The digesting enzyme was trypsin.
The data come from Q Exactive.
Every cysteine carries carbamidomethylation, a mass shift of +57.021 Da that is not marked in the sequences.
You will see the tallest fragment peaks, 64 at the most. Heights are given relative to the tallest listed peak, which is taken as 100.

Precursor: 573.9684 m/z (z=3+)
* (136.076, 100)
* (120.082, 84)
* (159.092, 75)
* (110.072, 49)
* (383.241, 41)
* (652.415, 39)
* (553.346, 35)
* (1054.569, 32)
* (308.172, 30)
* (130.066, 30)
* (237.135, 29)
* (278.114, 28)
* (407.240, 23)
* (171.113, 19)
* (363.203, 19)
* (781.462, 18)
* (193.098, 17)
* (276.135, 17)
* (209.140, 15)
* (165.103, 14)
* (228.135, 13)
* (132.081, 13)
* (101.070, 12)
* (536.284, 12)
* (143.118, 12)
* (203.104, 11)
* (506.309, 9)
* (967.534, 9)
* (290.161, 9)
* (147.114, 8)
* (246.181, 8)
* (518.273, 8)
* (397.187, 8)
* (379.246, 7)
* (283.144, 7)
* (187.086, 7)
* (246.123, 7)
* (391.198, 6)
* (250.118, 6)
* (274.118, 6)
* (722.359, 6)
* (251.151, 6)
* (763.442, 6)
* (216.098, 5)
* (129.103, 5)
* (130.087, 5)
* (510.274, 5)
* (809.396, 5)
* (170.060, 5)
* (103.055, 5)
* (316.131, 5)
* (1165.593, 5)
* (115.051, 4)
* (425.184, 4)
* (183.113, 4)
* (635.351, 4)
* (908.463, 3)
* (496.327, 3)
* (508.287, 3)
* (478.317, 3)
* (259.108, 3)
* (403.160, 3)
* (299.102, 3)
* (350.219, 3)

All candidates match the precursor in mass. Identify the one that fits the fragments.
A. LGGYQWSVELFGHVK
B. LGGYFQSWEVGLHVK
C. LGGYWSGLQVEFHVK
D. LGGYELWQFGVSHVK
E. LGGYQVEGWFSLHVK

Candidate B: LGGYFQSWEVGLHVK. The b and y ions that match come to 7 for A, 12 for B, 6 for C, 6 for D and 7 for E.

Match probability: 0.99
Ion assignments:
  101.070 immonium Q
  110.072 immonium H
  115.051 int(GG)
  120.082 immonium F
  129.103 y1-H2O
  130.087 y1-NH3
  136.076 immonium Y
  143.118 a2
  147.114 y1
  159.092 immonium W
  171.113 b2
  209.140 int(HV-CO)
  216.098 int(QS)
  228.135 b3
  237.135 int(HV)
  246.123 int(SW-CO)
  246.181 y2
  251.151 int(LH)
  274.118 int(SW)
  276.135 int(FQ)
  278.114 int(GGY)
  308.172 int(GLH)
  316.131 int(WE)
  350.219 int(LHV)
  363.203 a4
  383.241 y3
  391.198 b4
  403.160 int(SWE)
  407.240 int(VGLH)
  425.184 int(GGYF)
  478.317 y4-H2O
  496.327 y4
  553.346 y5
  652.415 y6
  763.442 y7-H2O
  781.462 y7
  967.534 y8
  1054.569 y9
  1165.593 y10-NH3